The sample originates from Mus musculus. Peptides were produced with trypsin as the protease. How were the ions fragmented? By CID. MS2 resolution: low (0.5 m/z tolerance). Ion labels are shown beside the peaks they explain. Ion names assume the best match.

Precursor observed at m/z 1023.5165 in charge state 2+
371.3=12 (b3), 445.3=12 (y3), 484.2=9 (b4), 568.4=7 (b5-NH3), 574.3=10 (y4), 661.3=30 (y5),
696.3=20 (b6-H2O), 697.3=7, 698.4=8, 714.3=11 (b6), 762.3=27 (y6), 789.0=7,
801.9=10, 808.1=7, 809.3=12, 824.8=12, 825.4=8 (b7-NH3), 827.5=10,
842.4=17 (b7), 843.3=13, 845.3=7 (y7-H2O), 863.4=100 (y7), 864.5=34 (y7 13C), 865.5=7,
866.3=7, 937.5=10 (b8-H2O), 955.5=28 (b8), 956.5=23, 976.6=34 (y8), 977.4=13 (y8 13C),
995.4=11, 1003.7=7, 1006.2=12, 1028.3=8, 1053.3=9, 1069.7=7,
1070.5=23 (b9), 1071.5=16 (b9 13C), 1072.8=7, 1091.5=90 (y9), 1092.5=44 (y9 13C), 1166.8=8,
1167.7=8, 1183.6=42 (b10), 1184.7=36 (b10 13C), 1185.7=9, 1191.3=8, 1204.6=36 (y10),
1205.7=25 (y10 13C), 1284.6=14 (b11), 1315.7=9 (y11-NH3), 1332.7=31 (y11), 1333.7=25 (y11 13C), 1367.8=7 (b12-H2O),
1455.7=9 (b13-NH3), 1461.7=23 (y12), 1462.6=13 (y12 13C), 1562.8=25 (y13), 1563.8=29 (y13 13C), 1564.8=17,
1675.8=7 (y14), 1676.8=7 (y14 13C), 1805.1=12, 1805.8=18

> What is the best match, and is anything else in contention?
IQEITEQLDITTSEYEK(+6), 99%